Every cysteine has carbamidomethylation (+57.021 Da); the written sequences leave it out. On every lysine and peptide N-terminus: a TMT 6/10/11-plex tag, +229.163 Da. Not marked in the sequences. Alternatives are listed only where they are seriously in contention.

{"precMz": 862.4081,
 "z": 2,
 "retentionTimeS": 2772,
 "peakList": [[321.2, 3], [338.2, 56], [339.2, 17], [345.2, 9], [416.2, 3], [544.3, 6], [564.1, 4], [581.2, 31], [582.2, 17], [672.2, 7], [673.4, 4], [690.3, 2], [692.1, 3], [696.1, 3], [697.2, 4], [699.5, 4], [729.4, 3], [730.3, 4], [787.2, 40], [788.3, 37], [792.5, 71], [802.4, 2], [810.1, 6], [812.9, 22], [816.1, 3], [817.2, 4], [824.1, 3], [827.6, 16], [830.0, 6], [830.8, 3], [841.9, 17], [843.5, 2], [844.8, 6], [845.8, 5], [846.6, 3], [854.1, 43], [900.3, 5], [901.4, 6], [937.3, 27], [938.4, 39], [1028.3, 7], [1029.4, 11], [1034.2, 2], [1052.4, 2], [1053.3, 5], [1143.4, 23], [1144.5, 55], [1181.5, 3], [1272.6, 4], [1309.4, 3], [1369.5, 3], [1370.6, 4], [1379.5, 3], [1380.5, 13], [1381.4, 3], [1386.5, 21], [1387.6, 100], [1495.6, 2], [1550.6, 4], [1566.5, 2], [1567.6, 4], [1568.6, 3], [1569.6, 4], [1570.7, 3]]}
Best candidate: DAQQDLQDQDYR, 0.99
PTMs: only the fixed ones
Molecular formula: C68[13C]4H111N20[15N]O28
Mass error: +0.3 ppm
Intensity explained: 31%
Bonds covered: 9 of 11
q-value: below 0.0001
Fragment assignments: 338.2 y2 | 787.2 b5 | 581.2 y4 | 937.3 y7 | 1143.4 b8 | 1386.5 b10 | 345.2 b1 | 672.2 b4 | 1028.3 b7 | 544.3 b3 | 900.3 b6 | 673.4 b4 isotope | 564.1 y4-NH3 | 1369.5 b10-NH3 | 1379.5 y11 | 416.2 b2 | 696.1 y5 | 1052.4 y8 | 690.3 y11++

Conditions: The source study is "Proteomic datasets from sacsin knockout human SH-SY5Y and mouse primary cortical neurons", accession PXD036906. Sampled organism(s): Mus musculus. The protease used was trypsin. Acquired with CID fragmentation. Fragment m/z values are accurate only to about 0.5.